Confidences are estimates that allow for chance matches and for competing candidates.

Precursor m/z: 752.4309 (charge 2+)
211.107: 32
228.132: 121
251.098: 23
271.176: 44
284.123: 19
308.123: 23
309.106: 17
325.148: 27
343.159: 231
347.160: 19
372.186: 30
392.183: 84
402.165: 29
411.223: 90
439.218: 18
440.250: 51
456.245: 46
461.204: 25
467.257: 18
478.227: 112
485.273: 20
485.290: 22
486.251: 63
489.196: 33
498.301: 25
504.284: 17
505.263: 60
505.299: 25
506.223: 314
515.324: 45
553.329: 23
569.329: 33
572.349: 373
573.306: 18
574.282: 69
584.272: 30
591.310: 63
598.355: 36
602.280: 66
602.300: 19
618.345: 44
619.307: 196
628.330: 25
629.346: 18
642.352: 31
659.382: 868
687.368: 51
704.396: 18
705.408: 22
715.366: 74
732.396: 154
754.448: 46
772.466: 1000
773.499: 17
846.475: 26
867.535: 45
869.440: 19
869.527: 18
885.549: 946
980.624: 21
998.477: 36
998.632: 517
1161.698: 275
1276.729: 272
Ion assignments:
772.466 → y7
885.549 → y8
659.382 → y6
998.632 → y9
572.349 → y5
506.223 → b4
1161.698 → y10
1276.729 → y11
343.159 → b3
619.307 → b5
732.396 → b6
228.132 → b2
478.227 → a4
392.183 → int LDY
715.366 → b6-NH3
602.280 → b5-NH3
591.310 → a5
505.263 → int LDYL
754.448 → y7-H2O
515.324 → y4
867.535 → y8-H2O
271.176 → y2-NH3
489.196 → b4-NH3
211.107 → b2-NH3
642.352 → y6-NH3
372.186 → int LSGN
325.148 → b3-H2O
498.301 → y4-NH3
980.624 → y9-H2O
704.396 → a6
Ranked matches:
#1 NLDYLLLSGNLLR (99%)
Backbone bonds with an ion: 8 of 12 | Observed mass: 1502.847 Da | Residues the ladder does not order: N1-L2, N10-R13

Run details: Proteolysis was carried out with trypsin. The peptides were measured on timsTOF Pro.